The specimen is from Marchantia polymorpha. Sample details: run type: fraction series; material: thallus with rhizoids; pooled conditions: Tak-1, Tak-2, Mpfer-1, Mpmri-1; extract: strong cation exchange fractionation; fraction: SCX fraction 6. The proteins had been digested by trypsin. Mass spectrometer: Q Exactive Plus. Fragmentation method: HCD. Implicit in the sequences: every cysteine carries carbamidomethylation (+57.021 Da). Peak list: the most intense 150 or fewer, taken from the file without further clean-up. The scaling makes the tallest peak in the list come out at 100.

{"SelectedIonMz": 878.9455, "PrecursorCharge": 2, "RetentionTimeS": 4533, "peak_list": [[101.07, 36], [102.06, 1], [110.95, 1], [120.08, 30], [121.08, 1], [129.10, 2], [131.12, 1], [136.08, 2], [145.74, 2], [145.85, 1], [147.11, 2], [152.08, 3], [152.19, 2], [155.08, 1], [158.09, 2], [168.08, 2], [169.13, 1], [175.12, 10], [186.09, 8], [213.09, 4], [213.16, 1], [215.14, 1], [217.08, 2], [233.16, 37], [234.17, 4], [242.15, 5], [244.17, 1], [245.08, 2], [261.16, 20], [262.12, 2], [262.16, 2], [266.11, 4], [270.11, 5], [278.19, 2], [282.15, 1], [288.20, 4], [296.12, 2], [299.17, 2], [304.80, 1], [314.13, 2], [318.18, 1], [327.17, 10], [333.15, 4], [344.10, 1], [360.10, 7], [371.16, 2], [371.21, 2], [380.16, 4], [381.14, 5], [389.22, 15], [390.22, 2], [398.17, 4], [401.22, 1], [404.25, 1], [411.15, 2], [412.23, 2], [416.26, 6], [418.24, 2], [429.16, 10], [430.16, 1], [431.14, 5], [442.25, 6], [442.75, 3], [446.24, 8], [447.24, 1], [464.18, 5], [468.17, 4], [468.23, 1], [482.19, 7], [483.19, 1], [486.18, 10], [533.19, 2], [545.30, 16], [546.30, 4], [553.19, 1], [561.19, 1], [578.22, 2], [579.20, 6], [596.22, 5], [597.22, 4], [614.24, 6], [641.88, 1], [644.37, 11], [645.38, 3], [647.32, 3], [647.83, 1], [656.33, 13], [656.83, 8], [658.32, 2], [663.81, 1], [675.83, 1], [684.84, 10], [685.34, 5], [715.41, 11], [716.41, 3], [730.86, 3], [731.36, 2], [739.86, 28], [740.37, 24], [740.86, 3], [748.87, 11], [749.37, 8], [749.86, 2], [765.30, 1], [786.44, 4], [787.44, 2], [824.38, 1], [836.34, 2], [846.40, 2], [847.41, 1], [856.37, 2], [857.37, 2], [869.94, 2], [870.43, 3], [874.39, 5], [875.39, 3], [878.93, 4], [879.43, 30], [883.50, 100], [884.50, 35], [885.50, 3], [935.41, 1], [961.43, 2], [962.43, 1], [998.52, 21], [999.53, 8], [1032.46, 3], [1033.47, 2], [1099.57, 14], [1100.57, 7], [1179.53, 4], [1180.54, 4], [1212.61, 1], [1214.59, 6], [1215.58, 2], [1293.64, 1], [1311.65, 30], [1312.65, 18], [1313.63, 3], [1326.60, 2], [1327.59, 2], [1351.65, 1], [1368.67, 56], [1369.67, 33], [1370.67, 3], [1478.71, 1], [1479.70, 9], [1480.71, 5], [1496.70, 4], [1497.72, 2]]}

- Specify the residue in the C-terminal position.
  Arginine, i.e. R.

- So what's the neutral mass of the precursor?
  It comes to 1755.876 Da, via (m/z − 1.00728) × 2.

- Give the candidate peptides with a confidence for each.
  {"FLQGPDTDPAAVEQIR": "99%"}

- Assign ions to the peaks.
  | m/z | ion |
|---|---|
| 883.50 | y8 |
| 1368.67 | y13 |
| 233.16 | a2 |
| 101.07 | immonium Q |
| 884.50 | y8 isotope |
| 1369.67 | y13 isotope |
| 1311.65 | y12 |
| 120.08 | immonium F |
| 739.86 | y14-H2O²⁺ |
| 740.37 | y14-H2O²⁺ isotope |
| 998.52 | y9 |
| 261.16 | b2 |
| 1312.65 | y12 isotope |
| 545.30 | y4 |
| 389.22 | b3 |
| 1099.57 | y10 |
| 656.33 | y12²⁺ |
| 644.37 | y5 |
| 715.41 | y6 |
| 748.87 | y14²⁺ |
| 175.12 | y1 |
| 684.84 | y13²⁺ |
| 429.16 | int(PDTD) |
| 1479.70 | y14-NH3 |
| 749.37 | y14²⁺ isotope |
| 999.53 | y9 isotope |
| 186.09 | int(QG) |
| 446.24 | b4 |
| 656.83 | y12²⁺ isotope |
| 1100.57 | y10 isotope |
| 442.25 | y8²⁺ |
| 1214.59 | y11 |
| 416.26 | y3 |
| 685.34 | y13²⁺ isotope |
| 242.15 | int(LQ) |
| 270.11 | int(GPD) |
| 1480.71 | y14-NH3 isotope |
| 874.39 | b8 |
| 288.20 | y2 |
| 213.09 | int(PD) |
| 786.44 | y7 |
| 234.17 | a2 isotope |
| 546.30 | y4 isotope |
| 398.17 | int(QGPD) |
| 870.43 | precursor-NH3²⁺ |
| 647.32 | y12-H2O²⁺ |
| 1370.67 | y13 2nd isotope |
| 716.41 | y6 isotope |
| 442.75 | y8²⁺ isotope |
| 885.50 | y8 2nd isotope |
| 875.39 | b8 isotope |
| 645.38 | y5 isotope |
| 158.09 | y1-NH3 |
| 371.16 | int(GPDT) |
| 299.17 | int(LQG) |
| 314.13 | int(PDT) |
| 371.21 | b3-H2O |
| 869.94 | precursor-H2O²⁺ |
| 418.24 | a4 |
| 217.08 | int(DT) |
| 658.32 | b6 |
| 857.37 | b8-NH3 |
| 856.37 | b8-H2O |
| 262.16 | b2 isotope |
| 296.12 | int(PDT-H2O) |
| 390.22 | b3 isotope |
| 749.86 | y14²⁺ 2nd isotope |
| 647.83 | y12-H2O²⁺ isotope |
| 1351.65 | y13-NH3 |
| 430.16 | int(PDTD) isotope |
| 1478.71 | y14-H2O |
| 1293.64 | y12-H2O |
| 155.08 | int(GP) |
| 447.24 | b4 isotope |
| 675.83 | y13-H2O²⁺ |
| 121.08 | immonium F isotope |
| 102.06 | immonium E |

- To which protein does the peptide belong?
  LOV domain-containing protein (AXG93_3242s1110, A0A176WHC9), residues 315 to 330.

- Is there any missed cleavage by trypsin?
  Zero missed sites.

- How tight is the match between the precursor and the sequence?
  theoretical_mz=878.9469; error=-1.5 ppm.